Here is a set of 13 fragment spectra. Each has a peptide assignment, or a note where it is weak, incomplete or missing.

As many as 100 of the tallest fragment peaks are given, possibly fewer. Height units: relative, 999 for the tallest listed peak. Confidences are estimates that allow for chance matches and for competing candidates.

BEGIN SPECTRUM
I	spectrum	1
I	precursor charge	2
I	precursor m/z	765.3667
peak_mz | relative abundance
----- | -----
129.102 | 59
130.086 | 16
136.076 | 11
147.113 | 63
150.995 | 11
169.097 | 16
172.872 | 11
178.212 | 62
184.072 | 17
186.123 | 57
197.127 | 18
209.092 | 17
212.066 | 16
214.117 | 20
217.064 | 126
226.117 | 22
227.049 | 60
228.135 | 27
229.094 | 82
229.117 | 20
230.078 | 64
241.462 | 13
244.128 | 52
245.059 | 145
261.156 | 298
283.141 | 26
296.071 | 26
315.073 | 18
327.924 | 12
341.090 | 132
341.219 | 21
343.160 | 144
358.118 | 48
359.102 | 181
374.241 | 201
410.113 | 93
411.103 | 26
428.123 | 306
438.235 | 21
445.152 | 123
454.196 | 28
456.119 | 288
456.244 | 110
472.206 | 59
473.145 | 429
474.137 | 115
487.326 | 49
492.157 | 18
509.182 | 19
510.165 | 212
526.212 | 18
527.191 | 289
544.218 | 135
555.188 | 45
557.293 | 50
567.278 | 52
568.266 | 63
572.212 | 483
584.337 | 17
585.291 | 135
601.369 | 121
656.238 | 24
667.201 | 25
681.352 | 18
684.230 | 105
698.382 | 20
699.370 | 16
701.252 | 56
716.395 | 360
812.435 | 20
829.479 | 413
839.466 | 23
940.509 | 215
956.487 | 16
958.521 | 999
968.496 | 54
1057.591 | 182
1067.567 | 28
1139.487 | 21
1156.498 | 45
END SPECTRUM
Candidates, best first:
  C(+39.99)TNNVEIDNLLNK: moderate
Fragment matches: 147.113 y1 +K, 261.156 y2 +N, 374.241 y3 +L, 487.326 y4 +L, 601.369 y5 +N, 716.395 y6 +D, 829.479 y7 +I, 958.521 y8 +E, 1057.591 y9 +V, 245.059 b2 +C(+39.99)T, 359.102 b3 +N, 473.145 b4 +N, 572.212 b5 +V, 701.252 b6 +E, 1156.498 b10, 129.102 y1-18, 130.086 y1-17, 244.128 y2-17, 584.337 y5-17, 698.382 y6-18, 699.370 y6-17, 940.509 y8-18, 227.049 b2-18, 341.090 b3-18, 456.119 b4-17, 555.188 b5-17, 684.230 b6-17, 217.064 a2, 445.152 a4, 544.218 a5, 186.123 int NV-28, 214.117 int NV, 228.135 int NL, 229.094 int NN, 229.117 int VE, 230.078 int DN, 341.219 int NLL, 343.160 int NVE, 456.244 int NVEI, 472.206 int EIDN

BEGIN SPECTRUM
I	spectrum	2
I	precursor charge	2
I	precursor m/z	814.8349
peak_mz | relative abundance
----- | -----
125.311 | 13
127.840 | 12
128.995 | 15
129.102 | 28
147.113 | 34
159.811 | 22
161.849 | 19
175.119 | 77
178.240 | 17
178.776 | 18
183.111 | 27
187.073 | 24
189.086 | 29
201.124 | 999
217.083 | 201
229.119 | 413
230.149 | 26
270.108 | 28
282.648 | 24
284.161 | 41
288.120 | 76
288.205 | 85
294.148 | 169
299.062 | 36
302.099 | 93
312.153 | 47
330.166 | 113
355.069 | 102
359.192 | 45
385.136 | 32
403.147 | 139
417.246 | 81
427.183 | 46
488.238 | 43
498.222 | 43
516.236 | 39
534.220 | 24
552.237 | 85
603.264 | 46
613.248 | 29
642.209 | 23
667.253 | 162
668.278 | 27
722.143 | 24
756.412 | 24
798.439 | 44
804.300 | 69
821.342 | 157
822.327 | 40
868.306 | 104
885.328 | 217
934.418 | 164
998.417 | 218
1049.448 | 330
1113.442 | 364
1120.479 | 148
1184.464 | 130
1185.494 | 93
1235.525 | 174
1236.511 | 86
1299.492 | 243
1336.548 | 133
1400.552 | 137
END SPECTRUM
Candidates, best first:
  DLTDADLW(+31.99)DEEM(+15.99)K: strong
Modified residues: dioxidation on W8 and oxidation on M12; Elemental formula: C67H101N15O30S; Theoretical neutral mass: 1627.6559 Da; Precursor mass error: -0.4 ppm; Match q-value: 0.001; Stretches of unproven order: D1-L2
Fragment matches: 147.113 y1 +K, 294.148 y2 +M(+15.99), 552.237 y4 +EE, 667.253 y5 +D, 885.328 y6 +W(+31.99), 998.417 y7 +L, 1113.442 y8 +D, 1184.464 y9 +A, 1299.492 y10 +D, 1400.552 y11 +T, 229.119 b2 +DL, 330.166 b3 +T, 516.236 b5 +DA, 129.102 y1-18, 230.149 y2-64, 359.192 y3-64, 534.220 y4-18, 603.264 y5-64, 868.306 y6-17, 934.418 y7-64, 1049.448 y8-64, 1120.479 y9-64, 1336.548 y11-64, 312.153 b3-18, 427.183 b4-18, 498.222 b5-18, 613.248 b6-18, 201.124 a2, 488.238 a5, 187.073 int DA, 189.086 int TD-28, 217.083 int TD, 270.108 int TDA-18, 288.120 int TDA, 302.099 int DAD, 403.147 int TDAD

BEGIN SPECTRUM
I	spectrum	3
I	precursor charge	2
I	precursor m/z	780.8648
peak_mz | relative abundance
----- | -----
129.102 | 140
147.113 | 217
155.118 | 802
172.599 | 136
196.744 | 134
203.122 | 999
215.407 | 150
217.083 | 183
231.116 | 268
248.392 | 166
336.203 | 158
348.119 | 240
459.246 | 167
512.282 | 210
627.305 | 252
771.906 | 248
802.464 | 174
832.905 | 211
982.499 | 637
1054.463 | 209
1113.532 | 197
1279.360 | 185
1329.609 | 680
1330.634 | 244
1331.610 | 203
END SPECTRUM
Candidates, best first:
  VMSEMNQIDHVEK via the M+1 peak: very strong
Modified residues: none; Elemental formula: C64H106N18O23S2; Theoretical neutral mass: 1558.7120 Da; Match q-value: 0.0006; Stretches of unproven order: V1-M2, S3-E4, N6-I8, H10-E12
Fragment matches: 147.113 y1 +K, 512.282 y4 +HVE, 627.305 y5 +D, 982.499 y8 +NQI, 1113.532 y9 +M, 1329.609 y11 +SE, 231.116 b2 +VM, 129.102 y1-18, 203.122 a2, 217.083 int SE, 348.119 int MSE

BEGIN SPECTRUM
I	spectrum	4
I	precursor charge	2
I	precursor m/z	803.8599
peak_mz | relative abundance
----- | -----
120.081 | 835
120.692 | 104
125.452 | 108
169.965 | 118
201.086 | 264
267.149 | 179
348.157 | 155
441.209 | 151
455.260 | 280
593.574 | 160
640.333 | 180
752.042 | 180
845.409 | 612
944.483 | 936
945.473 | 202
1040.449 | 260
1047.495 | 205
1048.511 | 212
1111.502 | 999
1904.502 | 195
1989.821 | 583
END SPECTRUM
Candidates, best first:
  EAFFADM(+15.99)DASGSITK via the M+1 peak: strong
Modified residues: oxidation on M7; Elemental formula: C69H104N16O26S; Theoretical neutral mass: 1604.7028 Da; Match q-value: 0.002; Stretches of unproven order: E1-A2, D6-K15
Fragment matches: 1040.449 y10, 1111.502 y11 +A, 201.086 b2 +EA, 348.157 b3 +F, 1047.495 y11-64, 120.081 immonium F

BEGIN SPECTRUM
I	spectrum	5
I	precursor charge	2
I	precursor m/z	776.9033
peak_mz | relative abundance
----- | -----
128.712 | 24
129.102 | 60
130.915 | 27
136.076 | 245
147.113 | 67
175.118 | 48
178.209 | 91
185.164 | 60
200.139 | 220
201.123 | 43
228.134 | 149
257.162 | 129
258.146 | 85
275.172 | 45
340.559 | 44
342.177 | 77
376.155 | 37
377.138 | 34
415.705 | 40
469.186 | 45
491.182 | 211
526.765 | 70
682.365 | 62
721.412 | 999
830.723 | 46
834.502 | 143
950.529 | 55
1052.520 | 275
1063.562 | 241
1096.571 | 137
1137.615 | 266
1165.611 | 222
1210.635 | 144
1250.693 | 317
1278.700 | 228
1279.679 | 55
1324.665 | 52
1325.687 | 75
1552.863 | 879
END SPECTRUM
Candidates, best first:
  NLNFNDIPAHLQR via the M+1 peak: very strong
Modified residues: none; Elemental formula: C68H106N22O20; Theoretical neutral mass: 1550.7954 Da; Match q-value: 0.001; Stretches of unproven order: N1-L2, N5-D6, P8-Q12
Fragment matches: 175.118 y1 +R, 721.412 y6, 834.502 y7 +I, 1063.562 y9 +ND, 1210.635 y10 +F, 1324.665 y11 +N, 228.134 b2 +NL, 342.177 b3 +N, 200.139 a2

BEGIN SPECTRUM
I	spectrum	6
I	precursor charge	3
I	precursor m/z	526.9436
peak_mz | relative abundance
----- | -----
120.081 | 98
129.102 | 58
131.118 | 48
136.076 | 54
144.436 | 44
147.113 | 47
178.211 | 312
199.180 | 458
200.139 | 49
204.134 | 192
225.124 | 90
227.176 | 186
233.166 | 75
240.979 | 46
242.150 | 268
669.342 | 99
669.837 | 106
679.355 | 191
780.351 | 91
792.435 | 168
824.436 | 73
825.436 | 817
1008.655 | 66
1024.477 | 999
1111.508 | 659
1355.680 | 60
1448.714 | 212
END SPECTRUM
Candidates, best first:
  LQLLSPFDKW(+31.99)DGK: strong
Modified residues: dioxidation on W10; Elemental formula: C73H111N17O22; Theoretical neutral mass: 1577.8090 Da; Precursor mass error: +0.0 ppm; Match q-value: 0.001; Stretches of unproven order: L1-Q2, P6-F7, D8-D11
Fragment matches: 147.113 y1 +K, 204.134 y2 +G, 780.351 y6, 1024.477 y8 +PF, 1111.508 y9 +S, 669.342 y11(2+) +LL, 242.150 b2 +LQ, 129.102 y1-18, 1448.714 y12-17, 225.124 b2-17, 199.180 int LL-28, 227.176 int LL, 120.081 immonium F

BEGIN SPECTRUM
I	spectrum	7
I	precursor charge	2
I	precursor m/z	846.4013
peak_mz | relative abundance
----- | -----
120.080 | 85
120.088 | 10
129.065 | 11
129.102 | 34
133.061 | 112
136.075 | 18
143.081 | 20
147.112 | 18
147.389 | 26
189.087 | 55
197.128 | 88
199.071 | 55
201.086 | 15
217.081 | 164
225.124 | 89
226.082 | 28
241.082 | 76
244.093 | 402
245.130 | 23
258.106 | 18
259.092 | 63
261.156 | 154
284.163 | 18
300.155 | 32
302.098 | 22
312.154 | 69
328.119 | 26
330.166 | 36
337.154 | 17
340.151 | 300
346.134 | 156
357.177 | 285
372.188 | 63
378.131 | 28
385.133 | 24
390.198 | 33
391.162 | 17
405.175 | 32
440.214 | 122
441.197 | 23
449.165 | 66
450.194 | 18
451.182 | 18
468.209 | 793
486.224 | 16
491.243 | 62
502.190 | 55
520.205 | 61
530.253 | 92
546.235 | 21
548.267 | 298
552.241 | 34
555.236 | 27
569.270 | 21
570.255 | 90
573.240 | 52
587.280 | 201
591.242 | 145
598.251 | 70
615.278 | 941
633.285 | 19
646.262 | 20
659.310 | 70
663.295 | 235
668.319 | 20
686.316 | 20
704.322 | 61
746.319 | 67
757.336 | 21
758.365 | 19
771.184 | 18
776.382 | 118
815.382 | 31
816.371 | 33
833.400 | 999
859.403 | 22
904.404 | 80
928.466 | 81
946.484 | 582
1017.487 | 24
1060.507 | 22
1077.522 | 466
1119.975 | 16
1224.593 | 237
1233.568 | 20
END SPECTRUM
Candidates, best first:
  (-18.01)-EIDQFMLGLDGTENK: moderate
Fragment matches: 147.112 y1 +K, 261.156 y2 +N, 390.198 y3 +E, 491.243 y4 +T, 548.267 y5 +G, 663.295 y6 +D, 776.382 y7 +L, 833.400 y8 +G, 946.484 y9 +L, 1077.522 y10 +M, 1224.593 y11 +F, 225.124 b2 +(-18.01)-EI, 340.151 b3 +D, 468.209 b4 +Q, 615.278 b5 +F, 746.319 b6 +M, 859.403 b7 +L, 129.102 y1-18, 372.188 y3-18, 530.253 y5-18, 646.262 y6-17, 758.365 y7-18, 815.382 y8-18, 816.371 y8-17, 928.466 y9-18, 1060.507 y10-17, 668.319 y12-17(2+), 450.194 b4-18, 451.182 b4-17, 598.251 b5-17, 197.128 a2, 312.154 a3, 440.214 a4, 587.280 a5, 244.093 int DQ, 245.130 int ML, 357.177 int IDQ, 391.162 int DQF, 120.080 immonium F

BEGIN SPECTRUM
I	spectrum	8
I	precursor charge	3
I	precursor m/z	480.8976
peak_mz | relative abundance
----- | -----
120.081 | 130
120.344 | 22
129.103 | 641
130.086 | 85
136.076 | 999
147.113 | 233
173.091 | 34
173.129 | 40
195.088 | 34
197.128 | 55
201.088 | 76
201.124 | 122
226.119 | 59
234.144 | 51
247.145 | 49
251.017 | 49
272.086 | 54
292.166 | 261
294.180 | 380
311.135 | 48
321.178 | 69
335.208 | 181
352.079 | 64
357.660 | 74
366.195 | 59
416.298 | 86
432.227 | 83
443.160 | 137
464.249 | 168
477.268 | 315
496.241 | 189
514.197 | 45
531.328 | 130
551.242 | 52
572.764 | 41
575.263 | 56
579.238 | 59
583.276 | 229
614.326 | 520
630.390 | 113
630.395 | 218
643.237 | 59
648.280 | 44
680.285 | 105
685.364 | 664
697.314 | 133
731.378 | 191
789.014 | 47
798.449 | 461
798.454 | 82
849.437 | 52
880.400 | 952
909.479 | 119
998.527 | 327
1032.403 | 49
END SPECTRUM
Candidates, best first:
  KYC(+47.98)AEIAHGVSSK: strong
Modified residues: trioxidation on C3; Elemental formula: C60H97N17O22S; Theoretical neutral mass: 1439.6715 Da; Precursor mass error: -0.4 ppm; Stretches of unproven order: K1-Y2, G9-V10
Fragment matches: 147.113 y1 +K, 234.144 y2 +S, 321.178 y3 +S, 477.268 y5 +GV, 614.326 y6 +H, 685.364 y7 +A, 798.449 y8 +I, 464.249 y9(2+) +E, 998.527 y10 +A, 575.263 y11(2+) +C(+47.98), 292.166 b2 +KY, 443.160 b3 +C(+47.98), 514.197 b4 +A, 643.237 b5 +E, 129.103 y1-18, 130.086 y1-17, 909.479 y9-18, 648.280 y12-17(2+), 173.091 int AE-28, 195.088 int HG, 201.088 int AE, 352.079 int C(+47.98)AE, 136.076 immonium Y

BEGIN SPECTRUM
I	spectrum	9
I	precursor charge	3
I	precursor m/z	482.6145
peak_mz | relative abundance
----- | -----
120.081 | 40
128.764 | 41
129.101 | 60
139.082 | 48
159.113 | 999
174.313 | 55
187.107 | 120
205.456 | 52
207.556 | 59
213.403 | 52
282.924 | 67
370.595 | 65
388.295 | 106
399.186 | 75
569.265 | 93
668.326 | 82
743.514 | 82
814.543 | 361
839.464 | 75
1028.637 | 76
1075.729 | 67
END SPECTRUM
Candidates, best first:
  SVETDVAELLLKK via the M+1 peak: strong
Modified residues: none; Elemental formula: C64H113N15O22; Theoretical neutral mass: 1443.8185 Da; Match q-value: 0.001; Stretches of unproven order: S1-V2, E3-T4, D5-V6, E8-L10, L11-K13
Fragment matches: 388.295 y3 +LKK, 743.514 y6 +ELL, 814.543 y7 +A, 1028.637 y9 +DV, 187.107 b2 +SV, 129.101 y1-18, 399.186 b4-18, 159.113 a2

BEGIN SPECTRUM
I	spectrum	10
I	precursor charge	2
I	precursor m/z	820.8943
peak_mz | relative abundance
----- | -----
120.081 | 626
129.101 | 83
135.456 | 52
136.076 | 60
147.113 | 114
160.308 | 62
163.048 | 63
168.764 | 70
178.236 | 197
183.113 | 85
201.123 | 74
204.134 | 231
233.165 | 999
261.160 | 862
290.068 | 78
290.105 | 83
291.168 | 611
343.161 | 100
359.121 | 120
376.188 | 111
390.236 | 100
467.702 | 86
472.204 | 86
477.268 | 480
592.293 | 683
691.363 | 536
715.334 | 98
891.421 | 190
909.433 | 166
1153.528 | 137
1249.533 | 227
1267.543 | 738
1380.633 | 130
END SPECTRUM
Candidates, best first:
  LFIDNEW(+31.99)VDSVSGK: strong
Modified residues: dioxidation on W7; Elemental formula: C73H109N17O26; Theoretical neutral mass: 1639.7730 Da; Precursor mass error: +0.7 ppm; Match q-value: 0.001; Stretches of unproven order: L1-F2, D4-E6
Fragment matches: 147.113 y1 +K, 204.134 y2 +G, 291.168 y3 +S, 390.236 y4 +V, 477.268 y5 +S, 592.293 y6 +D, 691.363 y7 +V, 909.433 y8 +W(+31.99), 1267.543 y11 +DNE, 1380.633 y12 +I, 261.160 b2 +LF, 129.101 y1-18, 891.421 y8-18, 1249.533 y11-18, 715.334 b6-17, 233.165 a2, 343.161 int IDN, 359.121 int DNE, 376.188 int FID, 472.204 int IDNE, 120.081 immonium F

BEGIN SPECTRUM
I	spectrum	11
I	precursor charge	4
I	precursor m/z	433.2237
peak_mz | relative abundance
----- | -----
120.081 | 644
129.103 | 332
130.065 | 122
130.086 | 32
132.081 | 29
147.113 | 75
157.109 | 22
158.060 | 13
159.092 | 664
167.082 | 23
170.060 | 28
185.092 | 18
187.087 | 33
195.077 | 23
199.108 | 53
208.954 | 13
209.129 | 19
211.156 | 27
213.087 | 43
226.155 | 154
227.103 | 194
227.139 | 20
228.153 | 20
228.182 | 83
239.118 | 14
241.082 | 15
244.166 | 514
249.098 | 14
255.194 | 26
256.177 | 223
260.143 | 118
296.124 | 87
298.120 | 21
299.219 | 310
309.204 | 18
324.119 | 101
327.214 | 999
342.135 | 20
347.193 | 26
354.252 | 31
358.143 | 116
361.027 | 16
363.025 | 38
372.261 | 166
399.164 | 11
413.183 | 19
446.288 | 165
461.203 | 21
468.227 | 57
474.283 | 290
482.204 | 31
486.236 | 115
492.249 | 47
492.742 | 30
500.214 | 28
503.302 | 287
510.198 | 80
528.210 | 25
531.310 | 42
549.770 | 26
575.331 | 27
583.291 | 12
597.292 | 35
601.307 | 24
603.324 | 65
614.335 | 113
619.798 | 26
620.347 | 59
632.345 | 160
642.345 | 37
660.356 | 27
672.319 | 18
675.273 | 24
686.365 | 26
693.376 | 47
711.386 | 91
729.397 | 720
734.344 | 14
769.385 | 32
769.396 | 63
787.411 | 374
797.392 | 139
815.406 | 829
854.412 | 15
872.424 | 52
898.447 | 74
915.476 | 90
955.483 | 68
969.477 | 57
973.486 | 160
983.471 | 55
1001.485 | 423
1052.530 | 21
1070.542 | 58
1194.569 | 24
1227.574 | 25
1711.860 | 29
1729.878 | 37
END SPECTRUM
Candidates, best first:
  RVAFET(-18.01)EWPEMKPK: weak
  RVAFETE(-18.01)WPEMKPK: very weak
Fragment matches for the first candidate: 147.113 y1 +K, 244.166 y2 +P, 372.261 y3 +K, 503.302 y4 +M, 632.345 y5 +E, 729.397 y6 +P, 915.476 y7 +W, 256.177 b2 +RV, 327.214 b3 +A, 474.283 b4 +F, 603.324 b5 +E, 686.365 b6 +T(-18.01), 815.406 b7 +E, 1001.485 b8 +W, 549.770 b9(2+) +P, 1227.574 b10 +E, 129.103 y1-18, 130.086 y1-17, 226.155 y2-18, 227.139 y2-17, 354.252 y3-18, 614.335 y5-18, 711.386 y6-18, 898.447 y7-17, 619.798 y10-18(2+), 120.081 b2-17(2+), 309.204 b3-18, 797.392 b7-18, 983.471 b8-18, 228.182 a2, 299.219 a3, 446.288 a4, 575.331 a5, 787.411 a7, 973.486 a8, 1729.878 precursor, 185.092 int ET(-18.01)-28, 195.077 int ET(-18.01)-18, 199.108 int PE-28, 213.087 int ET(-18.01), 227.103 int PE, 260.143 int MK, 358.143 int PEM, 399.164 int T(-18.01)EW, 413.183 int EWP, 486.236 int PEMK, 528.210 int ET(-18.01)EW, 583.291 int PEMKP, 159.092 immonium W

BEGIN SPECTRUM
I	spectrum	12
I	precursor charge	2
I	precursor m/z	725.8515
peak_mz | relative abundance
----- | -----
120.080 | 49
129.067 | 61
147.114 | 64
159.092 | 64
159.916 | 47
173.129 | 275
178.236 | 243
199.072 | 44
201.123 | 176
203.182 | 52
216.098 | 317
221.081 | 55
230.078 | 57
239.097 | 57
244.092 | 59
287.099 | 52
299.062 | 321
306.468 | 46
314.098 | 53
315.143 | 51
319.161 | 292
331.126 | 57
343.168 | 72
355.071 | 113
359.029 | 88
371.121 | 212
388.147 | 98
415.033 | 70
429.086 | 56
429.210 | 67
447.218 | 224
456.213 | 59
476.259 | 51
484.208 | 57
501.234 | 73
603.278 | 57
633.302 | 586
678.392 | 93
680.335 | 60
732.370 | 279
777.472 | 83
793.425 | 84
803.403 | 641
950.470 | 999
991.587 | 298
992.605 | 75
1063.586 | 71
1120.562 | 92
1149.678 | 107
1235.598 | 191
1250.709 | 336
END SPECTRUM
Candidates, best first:
  TNDGLFAVWQGN(+0.98)K: strong
Modified residues: deamidation on N12; Elemental formula: C65H95N17O21; Theoretical neutral mass: 1449.6888 Da; Precursor mass error: -0.3 ppm; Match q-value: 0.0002; Stretches of unproven order: T1-N2, G11-N12
Fragment matches: 147.114 y1 +K, 319.161 y3 +GN(+0.98), 447.218 y4 +Q, 633.302 y5 +W, 732.370 y6 +V, 803.403 y7 +A, 950.470 y8 +F, 1120.562 y10 +GL, 1235.598 y11 +D, 216.098 b2 +TN, 331.126 b3 +D, 388.147 b4 +G, 501.234 b5 +L, 429.210 y4-18, 199.072 b2-17, 314.098 b3-17, 371.121 b4-17, 484.208 b5-17, 230.078 int ND, 287.099 int NDG, 315.143 int WQ, 120.080 immonium F, 159.092 immonium W

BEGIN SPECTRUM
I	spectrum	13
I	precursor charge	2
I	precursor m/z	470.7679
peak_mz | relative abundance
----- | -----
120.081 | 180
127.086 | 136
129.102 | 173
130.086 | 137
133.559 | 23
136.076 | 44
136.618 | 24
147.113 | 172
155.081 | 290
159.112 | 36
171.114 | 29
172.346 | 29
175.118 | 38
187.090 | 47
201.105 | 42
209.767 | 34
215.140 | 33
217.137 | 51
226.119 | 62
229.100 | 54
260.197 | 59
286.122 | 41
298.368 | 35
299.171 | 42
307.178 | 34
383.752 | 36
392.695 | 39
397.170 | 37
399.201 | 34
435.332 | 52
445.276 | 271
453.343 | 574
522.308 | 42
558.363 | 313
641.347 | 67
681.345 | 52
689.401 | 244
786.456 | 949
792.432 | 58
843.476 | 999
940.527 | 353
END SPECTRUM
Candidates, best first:
  PGPMLGQLK: very strong
Modified residues: none; Elemental formula: C42H73N11O11S; Theoretical neutral mass: 939.5212 Da; Precursor mass error: +0.1 ppm; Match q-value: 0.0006; Stretches of unproven order: G6-Q7
Fragment matches: 147.113 y1 +K, 260.197 y2 +L, 445.276 y4 +GQ, 558.363 y5 +L, 689.401 y6 +M, 786.456 y7 +P, 843.476 y8 +G, 155.081 b2 +PG, 681.345 b7, 129.102 y1-18, 130.086 y1-17, 127.086 a2, 940.527 precursor, 171.114 int LG, 201.105 int PM-28, 229.100 int PM, 286.122 int GPM, 299.171 int LGQ

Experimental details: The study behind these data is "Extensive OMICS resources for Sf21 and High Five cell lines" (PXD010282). Species in the dataset: Spodoptera frugiperda and Trichoplusia ni. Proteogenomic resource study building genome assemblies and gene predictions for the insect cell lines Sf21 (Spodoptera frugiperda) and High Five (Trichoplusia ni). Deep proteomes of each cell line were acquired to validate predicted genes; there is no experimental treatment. Protease used: trypsin. The software merged each recognised isotope cluster into one peak at charge 1.